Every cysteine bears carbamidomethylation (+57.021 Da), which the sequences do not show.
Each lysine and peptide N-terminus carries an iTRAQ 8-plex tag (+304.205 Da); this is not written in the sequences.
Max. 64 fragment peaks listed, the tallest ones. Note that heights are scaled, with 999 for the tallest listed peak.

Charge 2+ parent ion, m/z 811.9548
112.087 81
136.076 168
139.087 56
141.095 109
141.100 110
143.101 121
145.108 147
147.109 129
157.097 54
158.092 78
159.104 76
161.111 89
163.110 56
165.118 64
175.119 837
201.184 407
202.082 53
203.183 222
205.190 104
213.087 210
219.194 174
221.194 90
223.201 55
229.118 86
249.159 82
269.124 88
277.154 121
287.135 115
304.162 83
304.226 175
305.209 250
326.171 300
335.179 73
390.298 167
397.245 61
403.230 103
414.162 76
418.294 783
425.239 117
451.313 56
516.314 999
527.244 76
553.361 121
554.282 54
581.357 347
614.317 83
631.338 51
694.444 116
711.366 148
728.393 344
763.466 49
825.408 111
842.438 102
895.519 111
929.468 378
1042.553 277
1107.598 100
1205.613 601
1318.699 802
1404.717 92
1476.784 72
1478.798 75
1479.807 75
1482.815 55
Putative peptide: LYISNPDLVER
How sure: 99%
Modified residues: only the fixed ones; Error: -2.0 ppm; Explained intensity: 65%; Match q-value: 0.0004; Observed mass: 1621.895 Da
Marked peaks: 516.314 y4 | 175.119 y1 | 418.294 b1 | 1205.613 y10 | 929.468 y8 | 581.357 b2 | 728.393 y6 | 326.171 int PDL | 1042.553 y9 | 213.087 int PD | 136.076 imm. Y | 390.298 a1 | 711.366 y6-NH3 | 553.361 a2 | 277.154 int YI | 425.239 int PDLV | 694.444 b3 | 287.135 y2-NH3 | 825.408 y7-NH3 | 895.519 b5 | 403.230 y3 | 842.438 y7 | 1107.598 b7 | 229.118 int DL | 304.162 y2 | 614.317 y5-NH3 | 249.159 int YI-CO | 112.087 imm. R-NH3 | 158.092 y1-NH3 | 414.162 int SNPD | 554.282 int PDLVE | 202.082 int SN | 631.338 y5 | 763.466 b4-H2O

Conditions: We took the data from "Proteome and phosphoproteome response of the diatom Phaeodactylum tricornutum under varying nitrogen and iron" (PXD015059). Sample origin: Phaeodactylum tricornutum. Experimental condition: material: cells. Proteins were proteolysed with trypsin. Mass spectrometer: LTQ Orbitrap Velos.